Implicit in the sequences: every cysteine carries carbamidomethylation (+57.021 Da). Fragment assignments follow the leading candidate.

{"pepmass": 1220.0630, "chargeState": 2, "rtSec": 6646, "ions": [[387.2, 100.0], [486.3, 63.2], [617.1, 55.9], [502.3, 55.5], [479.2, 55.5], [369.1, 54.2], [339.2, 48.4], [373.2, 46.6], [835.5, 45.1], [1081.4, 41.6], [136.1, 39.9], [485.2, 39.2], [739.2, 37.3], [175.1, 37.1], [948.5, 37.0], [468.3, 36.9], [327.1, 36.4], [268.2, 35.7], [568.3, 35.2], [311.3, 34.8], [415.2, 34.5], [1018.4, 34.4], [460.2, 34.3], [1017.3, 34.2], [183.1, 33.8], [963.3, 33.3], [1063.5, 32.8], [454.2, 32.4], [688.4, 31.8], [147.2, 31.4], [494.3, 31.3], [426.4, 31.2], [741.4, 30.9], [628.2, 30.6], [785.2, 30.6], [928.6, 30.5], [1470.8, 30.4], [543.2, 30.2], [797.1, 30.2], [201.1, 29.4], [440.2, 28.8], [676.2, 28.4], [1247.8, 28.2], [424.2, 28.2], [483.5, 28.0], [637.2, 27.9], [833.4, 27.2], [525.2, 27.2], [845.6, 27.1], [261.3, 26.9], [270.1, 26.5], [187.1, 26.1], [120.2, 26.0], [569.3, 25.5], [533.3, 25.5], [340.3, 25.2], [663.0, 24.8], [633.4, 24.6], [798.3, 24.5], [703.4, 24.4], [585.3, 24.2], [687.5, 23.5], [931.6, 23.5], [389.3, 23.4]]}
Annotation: 175.1 is y1, 373.2 is y3, 502.3 is y4, 617.1 is y5, 688.4 is y6, 835.5 is y7, 948.5 is y8, 1063.5 is y9, 1247.8 is y11, 739.2 is y13(2+), 387.2 is b3, 486.3 is b4, 703.4 is b6, 963.3 is b8, 931.6 is y8-NH3, 369.1 is b3-H2O, 468.3 is b4-H2O, 628.2 is b5-H2O, 798.3 is b7-H2O, 120.2 is imm F
Best hit: EEQVCGLFNDAIDLFADEPTR
Match confidence: 99%
PTMs: only the fixed ones
Elemental formula: C105H159N27O38S
Bonds covered: 13 of 20
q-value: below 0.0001
Observed mass: 2438.111 Da

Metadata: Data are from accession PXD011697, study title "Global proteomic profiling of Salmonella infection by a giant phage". Derived from Salmonella phage SPN3US. Conditions of this sample: material: cells; medium: M9CA medium with glucose. Protein digestion was performed with trypsin. Data acquired on Orbitrap Fusion Lumos. The fragment scans are low resolution (about ±0.5 m/z).